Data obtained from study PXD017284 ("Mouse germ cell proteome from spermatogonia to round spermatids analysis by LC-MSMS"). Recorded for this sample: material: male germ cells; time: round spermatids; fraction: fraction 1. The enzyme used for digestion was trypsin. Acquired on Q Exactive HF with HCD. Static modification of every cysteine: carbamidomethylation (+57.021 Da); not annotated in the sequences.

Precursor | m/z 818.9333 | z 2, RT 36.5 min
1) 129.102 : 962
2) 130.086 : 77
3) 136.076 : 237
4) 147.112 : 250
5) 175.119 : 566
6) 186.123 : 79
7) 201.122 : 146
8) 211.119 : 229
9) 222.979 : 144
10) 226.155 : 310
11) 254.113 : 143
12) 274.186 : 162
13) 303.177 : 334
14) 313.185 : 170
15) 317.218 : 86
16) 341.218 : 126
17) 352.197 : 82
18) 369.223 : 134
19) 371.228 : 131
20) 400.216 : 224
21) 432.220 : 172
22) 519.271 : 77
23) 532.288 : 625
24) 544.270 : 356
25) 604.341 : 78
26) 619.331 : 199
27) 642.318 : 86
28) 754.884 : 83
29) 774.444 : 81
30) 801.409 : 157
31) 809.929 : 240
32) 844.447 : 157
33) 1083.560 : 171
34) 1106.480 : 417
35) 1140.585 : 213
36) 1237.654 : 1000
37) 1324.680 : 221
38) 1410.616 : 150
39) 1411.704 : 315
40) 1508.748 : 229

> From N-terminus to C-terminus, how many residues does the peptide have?
Residues: 16.

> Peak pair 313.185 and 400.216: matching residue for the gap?
The peaks are 87.031 apart, matching serine (S) with residue mass 87.032.

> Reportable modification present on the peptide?
No modifications to list.

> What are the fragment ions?
m/z 175.119: y1 +R
m/z 303.177: y2 +Q
m/z 432.220: y3 +E
m/z 844.447: y7
m/z 1083.560: y10 +PAA
m/z 1140.585: y11 +G
m/z 1237.654: y12 +P
m/z 619.331: y12^2
m/z 1324.680: y13 +S
m/z 1411.704: y14 +S
m/z 1508.748: y15 +P
m/z 754.884: y15^2
m/z 226.155: b2 +KP
m/z 313.185: b3 +S
m/z 400.216: b4 +S
m/z 809.929: prec-18^2

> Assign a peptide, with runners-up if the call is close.
KPSSPGPAAAVLEEQR (confidence 99%)